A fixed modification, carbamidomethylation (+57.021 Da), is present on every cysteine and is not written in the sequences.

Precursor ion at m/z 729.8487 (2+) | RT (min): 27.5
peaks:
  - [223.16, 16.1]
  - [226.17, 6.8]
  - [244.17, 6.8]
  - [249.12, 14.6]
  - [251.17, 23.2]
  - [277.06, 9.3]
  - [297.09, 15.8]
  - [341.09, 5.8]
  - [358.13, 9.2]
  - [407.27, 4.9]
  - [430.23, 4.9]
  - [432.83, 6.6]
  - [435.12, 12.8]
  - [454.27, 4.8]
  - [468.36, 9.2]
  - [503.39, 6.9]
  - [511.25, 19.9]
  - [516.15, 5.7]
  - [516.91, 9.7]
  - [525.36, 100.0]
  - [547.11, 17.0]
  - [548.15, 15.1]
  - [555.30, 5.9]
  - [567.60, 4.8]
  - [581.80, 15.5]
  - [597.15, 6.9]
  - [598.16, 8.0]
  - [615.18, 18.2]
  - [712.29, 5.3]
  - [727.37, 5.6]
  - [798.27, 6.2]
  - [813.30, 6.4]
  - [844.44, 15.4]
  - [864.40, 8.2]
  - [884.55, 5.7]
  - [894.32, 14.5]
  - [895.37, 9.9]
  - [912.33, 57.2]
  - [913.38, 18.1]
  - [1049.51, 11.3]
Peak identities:
- 297.09: y(2)+
- 547.11: y(4)+
- 844.44: y(7)+
- 358.13: b(4)+
- 615.18: b(6)+
- 712.29: b(7)+
- 813.30: b(8)+
- 407.27: b(8)++
- 912.33: b(9)+
- 1049.51: b(10)+
- 525.36: b(10)++
- 581.80: b(11)++
- 226.17: b(3)-NH3+
- 341.09: b(4)-NH3+
- 597.15: b(6)-H2O+
- 598.16: b(6)-NH3+
- 894.32: b(9)-H2O+
- 913.38: b(9)+ isotope
Proposed sequence: NAGDKEPTVHIYD [99%]
Modifications: none; Matched intensity: 61%; Bond coverage: 7 of 12; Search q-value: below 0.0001; Source protein: Uncharacterized lipoprotein YerH (yerH, O34629); Species: Bacillus subtilis; Neutral mass: 1457.683 Da

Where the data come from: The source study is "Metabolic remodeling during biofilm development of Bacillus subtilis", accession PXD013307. Source organism: Bacillus subtilis subsp. subtilis NCIB 3610 = ATCC 6051 = DSM 10. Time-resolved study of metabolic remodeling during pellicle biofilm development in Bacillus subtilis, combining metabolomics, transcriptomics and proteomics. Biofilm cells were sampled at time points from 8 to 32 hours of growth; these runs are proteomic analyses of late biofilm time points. Experimental condition: strain: NCIB 3610; material: pellicle biofilm cells; time: 32 h. Proteins were proteolysed with trypsin. Fragmentation method: HCD. MS2 resolution: low (0.5 m/z tolerance).